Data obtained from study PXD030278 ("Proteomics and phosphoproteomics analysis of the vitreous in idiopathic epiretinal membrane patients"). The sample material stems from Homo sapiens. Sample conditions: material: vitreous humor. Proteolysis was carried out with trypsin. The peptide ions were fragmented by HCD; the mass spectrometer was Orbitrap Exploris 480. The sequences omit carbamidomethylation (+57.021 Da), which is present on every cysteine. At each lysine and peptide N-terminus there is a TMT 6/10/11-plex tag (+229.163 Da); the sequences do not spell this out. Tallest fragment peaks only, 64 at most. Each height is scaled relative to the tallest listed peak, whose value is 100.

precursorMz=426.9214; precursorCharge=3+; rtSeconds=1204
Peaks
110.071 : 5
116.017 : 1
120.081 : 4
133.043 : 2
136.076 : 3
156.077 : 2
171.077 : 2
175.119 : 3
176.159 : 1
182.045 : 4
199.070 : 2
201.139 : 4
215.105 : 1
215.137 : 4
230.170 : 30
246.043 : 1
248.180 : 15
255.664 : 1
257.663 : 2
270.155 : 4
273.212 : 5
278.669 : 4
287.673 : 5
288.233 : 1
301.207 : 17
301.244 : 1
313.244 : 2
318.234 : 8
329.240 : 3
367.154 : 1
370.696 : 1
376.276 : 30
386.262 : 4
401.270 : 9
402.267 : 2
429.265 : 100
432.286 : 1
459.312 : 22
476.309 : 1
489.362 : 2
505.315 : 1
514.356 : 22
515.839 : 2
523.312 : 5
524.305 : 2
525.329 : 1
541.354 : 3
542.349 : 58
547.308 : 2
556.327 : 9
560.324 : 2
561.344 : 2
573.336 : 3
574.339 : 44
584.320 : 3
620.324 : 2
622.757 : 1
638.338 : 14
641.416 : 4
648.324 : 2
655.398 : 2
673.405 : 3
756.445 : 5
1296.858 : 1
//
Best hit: AQLVDM(+15.99)K
Probability: 0.99
PTMs: oxidation on M6 | Chemical formula: C50[13C]8H101N11[15N]2O16S | Mass error: +0.4 ppm | Explained intensity: 73% | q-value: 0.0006 | Protein: Fibrinogen alpha chain (FGA, P02671) | Residues: 161-167 | Organism: Homo sapiens | Stretches of unproven order: none
Fragment ions: 230.170 is whole tag, 273.212 is a1, 301.207 is b1, 376.276 is y1, 401.270 is a2, 429.265 is b2, 459.312 is y2-CH4SO, 514.356 is a3, 523.312 is y2, 542.349 is b3, 574.339 is y3-CH4SO, 620.324 is y3-H2O, 638.338 is y3, 641.416 is b4, 673.405 is y4-CH4SO, 756.445 is b5